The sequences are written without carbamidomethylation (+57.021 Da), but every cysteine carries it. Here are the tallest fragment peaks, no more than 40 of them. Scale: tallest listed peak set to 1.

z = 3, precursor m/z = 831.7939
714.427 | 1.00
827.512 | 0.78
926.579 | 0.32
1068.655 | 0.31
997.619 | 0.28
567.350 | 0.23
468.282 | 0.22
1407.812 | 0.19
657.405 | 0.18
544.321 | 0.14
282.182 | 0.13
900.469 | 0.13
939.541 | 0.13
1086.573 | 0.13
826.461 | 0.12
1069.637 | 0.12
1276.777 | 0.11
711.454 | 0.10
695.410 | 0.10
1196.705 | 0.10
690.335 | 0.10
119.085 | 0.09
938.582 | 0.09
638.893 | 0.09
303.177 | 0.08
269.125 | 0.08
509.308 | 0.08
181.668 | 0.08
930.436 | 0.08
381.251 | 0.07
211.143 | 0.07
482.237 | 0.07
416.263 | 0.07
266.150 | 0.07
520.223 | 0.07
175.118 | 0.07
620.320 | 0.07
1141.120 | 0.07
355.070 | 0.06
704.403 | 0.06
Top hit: VSPLAVQMIM(ox)PNGAAAVIGLQLGAR - very strong
Modifications: oxidation on M10 | Monoisotopic mass: 2492.3607 Da | Error: -0.3 ppm | Intensity explained: 79% | From protein: 3-oxoacyl-[acyl-carrier-protein] synthase 1 (kasA, P9WQD9) | Protein's organism: Mycobacterium tuberculosis | Precursor neutral mass: 2492.360 Da
Ion assignments: 175.12 y1+, 303.18 y3+, 416.26 y4+, 544.32 y5+, 657.41 y6+, 714.43 y7+, 827.51 y8+, 926.58 y9+, 997.62 y10+, 1068.66 y11+, 1196.71 y13+, 1407.81 y15+, 704.40 y15++, 468.28 b5+, 567.35 b6+, 695.41 b7+, 939.54 b9+, 1086.57 b10+, 266.15 b3-H2O+, 211.14 int PL, 269.13 int PNG, 282.18 int PLA, 381.25 int PLAV, 482.24 int PNGAAA, 509.31 int PLAVQ, 520.22 int QMIM(ox)

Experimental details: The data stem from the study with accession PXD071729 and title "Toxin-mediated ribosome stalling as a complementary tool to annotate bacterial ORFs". In terms of species, the sample is from Mycobacterium tuberculosis H37Rv. Protein digestion was performed with trypsin. Acquisition instrument: Orbitrap Eclipse.